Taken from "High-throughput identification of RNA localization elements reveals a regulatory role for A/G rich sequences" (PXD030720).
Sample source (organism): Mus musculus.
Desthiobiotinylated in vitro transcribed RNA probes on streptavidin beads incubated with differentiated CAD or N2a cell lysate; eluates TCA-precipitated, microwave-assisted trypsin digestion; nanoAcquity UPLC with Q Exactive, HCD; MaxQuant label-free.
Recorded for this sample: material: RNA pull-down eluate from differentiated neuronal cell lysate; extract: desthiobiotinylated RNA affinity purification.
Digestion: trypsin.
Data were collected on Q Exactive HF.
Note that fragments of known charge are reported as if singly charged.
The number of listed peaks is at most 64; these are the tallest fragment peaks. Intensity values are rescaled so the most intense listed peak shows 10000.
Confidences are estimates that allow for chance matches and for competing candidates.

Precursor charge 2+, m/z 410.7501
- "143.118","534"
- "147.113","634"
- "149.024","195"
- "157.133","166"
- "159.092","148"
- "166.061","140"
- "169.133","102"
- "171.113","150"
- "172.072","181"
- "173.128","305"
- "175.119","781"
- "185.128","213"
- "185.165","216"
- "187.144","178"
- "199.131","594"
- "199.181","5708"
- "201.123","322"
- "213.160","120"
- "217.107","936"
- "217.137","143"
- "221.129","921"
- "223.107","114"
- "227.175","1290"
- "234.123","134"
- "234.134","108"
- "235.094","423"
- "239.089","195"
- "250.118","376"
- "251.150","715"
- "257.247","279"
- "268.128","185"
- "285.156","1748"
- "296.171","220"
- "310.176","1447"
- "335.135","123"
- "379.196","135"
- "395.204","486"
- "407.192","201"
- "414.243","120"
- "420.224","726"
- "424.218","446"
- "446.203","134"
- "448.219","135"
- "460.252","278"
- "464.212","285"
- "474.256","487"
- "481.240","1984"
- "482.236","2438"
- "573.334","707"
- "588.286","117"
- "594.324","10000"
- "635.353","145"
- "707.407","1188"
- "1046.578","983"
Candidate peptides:
1. LILGNYK	99%
Mods: none; Monoisotopic mass: 819.4854 Da; Error: +0.3 ppm; Intensity explained: 63%; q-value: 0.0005; Precursor neutral mass: 819.486 Da; Residues the ladder does not order: none
Assigned peaks: {"143.118": "LG-CO internal", "147.113": "y1", "171.113": "LG internal", "172.072": "GN internal", "199.181": "a2", "227.175": "b2", "285.156": "LGN internal", "310.176": "y2", "335.135": "GNY internal", "407.192": "y3-NH3", "424.218": "y3", "448.219": "LGNY internal", "464.212": "y4-NH3", "481.240": "y4", "594.324": "y5", "707.407": "y6"}